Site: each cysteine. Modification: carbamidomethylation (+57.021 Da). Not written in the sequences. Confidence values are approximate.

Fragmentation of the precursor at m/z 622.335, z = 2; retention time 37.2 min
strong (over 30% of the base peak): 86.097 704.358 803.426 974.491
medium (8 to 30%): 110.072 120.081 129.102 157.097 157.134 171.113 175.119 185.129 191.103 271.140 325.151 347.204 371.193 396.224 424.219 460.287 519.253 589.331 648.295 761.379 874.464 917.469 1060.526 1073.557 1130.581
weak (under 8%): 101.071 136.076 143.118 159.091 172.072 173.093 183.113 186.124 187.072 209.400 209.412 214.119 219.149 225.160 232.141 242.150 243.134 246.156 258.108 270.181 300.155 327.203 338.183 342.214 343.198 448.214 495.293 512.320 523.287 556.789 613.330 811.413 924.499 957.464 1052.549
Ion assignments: 704.358 is y6; 974.491 is y9; 86.097 is L/I immonium; 803.426 is y7; 589.331 is y5; 171.113 is b2; 917.469 is y8; 424.219 is b5-NH3; 347.204 is y3; 129.102 is int. GV-CO; 1130.581 is y11; 175.119 is y1; 460.287 is y4; 271.140 is int. VGN; 157.097 is int. GV; 1073.557 is y10; 270.181 is b3; 613.330 is parent-H2O^2+; 957.464 is y9-NH3; 246.156 is y2; 172.072 is int. GN; 214.119 is int. NV; 143.118 is a2; 523.287 is b6-NH3; 186.124 is int. NV-CO; 173.093 is int. TA; 327.203 is b4; 556.789 is y11-H2O^2+; 243.134 is int. EI
Peptide call: LGVGNVDEITAR
Estimated probability: 0.99
Lower-ranked matches: nothing close
Matched intensity: 67%
Cleavages seen: 11 of 11
Source protein: Adenylate kinase (adk, Q0KE20)
Location: 204-215
Protein's organism: Cupriavidus necator
Neutral mass: 1242.655 Da
Specificity: one end was not made by the enzyme

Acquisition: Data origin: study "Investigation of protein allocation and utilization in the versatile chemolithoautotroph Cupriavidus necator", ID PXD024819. The analysed material came from Cupriavidus necator H16. Conditions of this sample: strain: H16 (DSM 428); genome: GCA_000009285.2; material: whole cells; setting: chemostat steady state; medium: minimal medium, ammonium limitation (fructose carbon source); dilution rate: 0.20 per hour. enzyme=trypsin. Measured on Q Exactive HF (HCD).